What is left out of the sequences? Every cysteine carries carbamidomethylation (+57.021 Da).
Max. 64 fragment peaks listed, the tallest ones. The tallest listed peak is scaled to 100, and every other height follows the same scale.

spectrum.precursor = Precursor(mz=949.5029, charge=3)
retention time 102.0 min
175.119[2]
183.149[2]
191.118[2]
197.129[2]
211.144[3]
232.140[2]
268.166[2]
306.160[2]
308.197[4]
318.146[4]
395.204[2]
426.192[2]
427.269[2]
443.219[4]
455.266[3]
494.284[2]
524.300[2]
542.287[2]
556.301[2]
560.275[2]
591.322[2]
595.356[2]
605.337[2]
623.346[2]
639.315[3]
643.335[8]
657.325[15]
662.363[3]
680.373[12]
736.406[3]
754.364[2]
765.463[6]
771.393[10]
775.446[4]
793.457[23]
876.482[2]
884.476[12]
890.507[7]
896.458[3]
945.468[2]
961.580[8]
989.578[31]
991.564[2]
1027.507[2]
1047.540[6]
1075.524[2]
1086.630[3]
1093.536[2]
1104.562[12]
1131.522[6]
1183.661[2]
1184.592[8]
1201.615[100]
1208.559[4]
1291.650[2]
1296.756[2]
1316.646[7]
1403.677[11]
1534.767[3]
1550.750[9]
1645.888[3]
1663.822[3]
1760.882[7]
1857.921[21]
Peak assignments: {"175.12": "y1+", "306.16": "y2+", "443.22": "y3+", "556.30": "y4+", "643.34": "y5+", "771.39": "y6+", "884.48": "y7+", "1047.54": "y8+", "1104.56": "y9+", "1201.62": "y10+", "1316.65": "y11+", "1403.68": "y12+", "1550.75": "y13+", "1663.82": "y14+", "1760.88": "y15+", "1857.92": "y16+", "623.35": "b6+", "680.37": "b7+", "793.46": "b8+", "890.51": "b9+", "989.58": "b10+", "1086.63": "b11+", "1296.76": "b13+", "1645.89": "b16+", "426.19": "y3-NH3+", "754.36": "y6-NH3+", "1184.59": "y10-NH3+", "197.13": "b2-H2O+", "268.17": "b3-H2O+", "605.34": "b6-H2O+", "662.36": "b7-H2O+", "775.45": "b8-H2O+", "595.36": "a6+", "765.46": "a8+", "961.58": "a10+", "183.15": "int. LP-CO", "211.14": "int. LP", "308.20": "int. PPL", "318.15": "int. PGY", "395.20": "int. ISHG", "455.27": "int. PPLF", "560.28": "int. PLFSD", "657.33": "int. PPLFSD"}
Proposed peptide: LTAISHGLPVPPLFSDPGYLQSLHMR
P(correct): 99%
PTMs: none; Elemental formula: C131H204N34O35S; Precursor mass error: -2.8 ppm; Neutral mass: 2845.487 Da

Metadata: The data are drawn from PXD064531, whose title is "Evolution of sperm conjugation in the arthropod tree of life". Recorded for this sample: organism: Cuerna striata; material: spermatostyles (pooled from several males); extract: SDS-PAGE gel slice, in-gel tryptic digest; fraction: gel slice 3. Enzyme: trypsin. Instrument of acquisition: Orbitrap Fusion Lumos.